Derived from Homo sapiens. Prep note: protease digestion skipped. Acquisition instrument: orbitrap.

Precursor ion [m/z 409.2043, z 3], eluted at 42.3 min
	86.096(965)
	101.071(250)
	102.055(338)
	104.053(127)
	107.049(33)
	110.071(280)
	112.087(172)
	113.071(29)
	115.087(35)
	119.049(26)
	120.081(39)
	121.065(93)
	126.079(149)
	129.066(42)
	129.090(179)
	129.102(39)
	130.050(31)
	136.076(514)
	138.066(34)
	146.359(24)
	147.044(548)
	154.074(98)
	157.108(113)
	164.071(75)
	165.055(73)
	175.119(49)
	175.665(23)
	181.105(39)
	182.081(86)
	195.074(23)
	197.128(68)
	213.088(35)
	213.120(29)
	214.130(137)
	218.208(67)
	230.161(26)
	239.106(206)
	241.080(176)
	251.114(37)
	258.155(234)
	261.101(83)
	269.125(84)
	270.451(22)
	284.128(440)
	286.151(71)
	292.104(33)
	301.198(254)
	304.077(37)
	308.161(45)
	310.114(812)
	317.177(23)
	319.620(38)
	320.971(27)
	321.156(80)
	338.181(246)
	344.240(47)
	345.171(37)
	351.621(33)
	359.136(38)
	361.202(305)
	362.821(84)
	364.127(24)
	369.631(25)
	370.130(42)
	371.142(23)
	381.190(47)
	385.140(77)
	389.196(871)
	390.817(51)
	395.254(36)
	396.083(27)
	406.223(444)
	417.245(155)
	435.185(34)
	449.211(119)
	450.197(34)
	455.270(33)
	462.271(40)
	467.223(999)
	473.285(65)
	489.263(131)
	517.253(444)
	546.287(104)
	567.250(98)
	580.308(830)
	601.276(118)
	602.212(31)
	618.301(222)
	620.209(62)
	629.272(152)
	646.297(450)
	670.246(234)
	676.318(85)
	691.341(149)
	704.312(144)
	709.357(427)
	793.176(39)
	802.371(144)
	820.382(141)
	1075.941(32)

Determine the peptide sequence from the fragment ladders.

Precursor neutral mass is 1224.591 Da (m/z 409.2043, charge state 3+).

From the C-terminus, the y series, with water plus one proton (19.018) as its origin:
y1 182.081: +163.063 = Y
y2 338.181: +156.100 = R
y3 467.223: +129.042 = E
y4 580.308: +113.085 = L/I
y5 709.357: +129.049 = E
From: last y ion; to: whole peptide (MH+); difference: 516.24 = a gap of unknown composition

The b series goes from the N-terminus, and its starting value is a proton (1.007):
b2 258.155: +257.148 = a gap (could be E + K, or R + T, in either order)
b3 389.196: +131.041 = M
b4 517.253: +128.057 = Q
b5 646.297: +129.044 = E

These steps get as far as (257.148 Da)MQELERY, leaving the gaps open. L is written for L/I.

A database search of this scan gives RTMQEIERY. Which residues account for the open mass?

- RT: calculated 257.149, observed 257.148
Peptide mass: 1224.592 Da (calculated).

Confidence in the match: firm, 99%
What each peak is:
y3 467.22
L/I immonium 86.10
b3 389.20
y4 580.31
Y immonium 136.08
b5 646.30
b4 517.25
y5 709.36
E immonium 102.06
a3 361.20
Q immonium 101.07
y2 338.18
b2 258.16
a5 618.30
R-NH3 immonium 112.09
b5-NH3 629.27
y5-H2O 691.34
y6-NH3 820.38
a4 489.26
M immonium 104.05
y3-H2O 449.21
y1 182.08
y2-NH3 321.16
y1-H2O 164.07
internal ER 286.15
y3-NH3 450.20
a2 230.16